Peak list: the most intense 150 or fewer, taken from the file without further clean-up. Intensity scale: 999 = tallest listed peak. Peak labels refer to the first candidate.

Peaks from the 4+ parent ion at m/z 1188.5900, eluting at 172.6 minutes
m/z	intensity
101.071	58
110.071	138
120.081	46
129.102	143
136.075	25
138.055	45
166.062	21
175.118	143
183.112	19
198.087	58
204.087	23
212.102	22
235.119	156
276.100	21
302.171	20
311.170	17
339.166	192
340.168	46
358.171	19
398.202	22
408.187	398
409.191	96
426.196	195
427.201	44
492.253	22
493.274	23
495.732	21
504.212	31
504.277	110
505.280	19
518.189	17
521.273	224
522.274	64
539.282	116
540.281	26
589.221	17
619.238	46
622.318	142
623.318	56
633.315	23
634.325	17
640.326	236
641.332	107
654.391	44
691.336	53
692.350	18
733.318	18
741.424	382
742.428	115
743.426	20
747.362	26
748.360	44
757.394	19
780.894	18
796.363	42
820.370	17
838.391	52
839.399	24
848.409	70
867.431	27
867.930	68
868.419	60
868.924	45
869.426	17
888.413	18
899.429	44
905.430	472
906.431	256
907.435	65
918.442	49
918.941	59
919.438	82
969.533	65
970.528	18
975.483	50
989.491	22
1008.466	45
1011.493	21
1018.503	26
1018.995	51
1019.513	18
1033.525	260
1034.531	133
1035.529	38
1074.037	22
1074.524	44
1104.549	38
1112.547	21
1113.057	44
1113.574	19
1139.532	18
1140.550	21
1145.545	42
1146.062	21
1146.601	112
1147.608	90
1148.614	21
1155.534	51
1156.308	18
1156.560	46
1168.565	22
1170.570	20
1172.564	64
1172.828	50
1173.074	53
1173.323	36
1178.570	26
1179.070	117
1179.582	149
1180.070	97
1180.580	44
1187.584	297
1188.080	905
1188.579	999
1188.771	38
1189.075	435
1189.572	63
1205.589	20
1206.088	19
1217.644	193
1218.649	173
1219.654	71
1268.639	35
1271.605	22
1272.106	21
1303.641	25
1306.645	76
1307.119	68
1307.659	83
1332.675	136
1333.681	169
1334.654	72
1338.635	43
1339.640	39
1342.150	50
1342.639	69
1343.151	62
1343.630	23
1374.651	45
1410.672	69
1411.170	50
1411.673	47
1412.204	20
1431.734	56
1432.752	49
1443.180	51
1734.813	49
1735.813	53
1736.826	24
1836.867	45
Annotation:
175.118 → y1 +R
504.277 → y4 +SLE
633.315 → y5 +E
747.362 → y6 +N
848.409 → y7 +T
905.430 → y8 +G
1033.525 → y9 +K
1146.601 → y10 +L
1217.644 → y11 +A
1332.675 → y12 +D
1431.734 → y13 +V
780.894 → y14(2+) +E
1011.493 → y18(2+)
1178.570 → b29(3+)
888.413 → y8-17
1307.659 → b11-17
1179.070 → b19-17(2+)
302.171 → internal-SLT
504.212 → internal-LTC(cam)E
101.071 → Q immonium
136.075 → Y immonium
505.280 → y4 M+1
748.360 → y6 M+1
906.431 → y8 M+1
907.435 → y8 M+2
1034.531 → y9 M+1
1035.529 → y9 M+2
1147.608 → y10 M+1
1148.614 → y10 M+2
1218.649 → y11 M+1
1219.654 → y11 M+2
1333.681 → y12 M+1
Best candidate: (carb)-NRNNDALRQAKQESTEYRRQVQSLTC(cam)EVDALKGTNESLER via the M+1 peak (fair, 80%); something unlisted (speculative, 20%)

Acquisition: Biological source: Homo sapiens. Recorded for this sample: material: fibroblast cells; treatment: interleukin 1-beta; extract: nuclear protein fraction; method: data-dependent LC-MS/MS, Q Exactive, label-free. Fragmentation mode: HCD.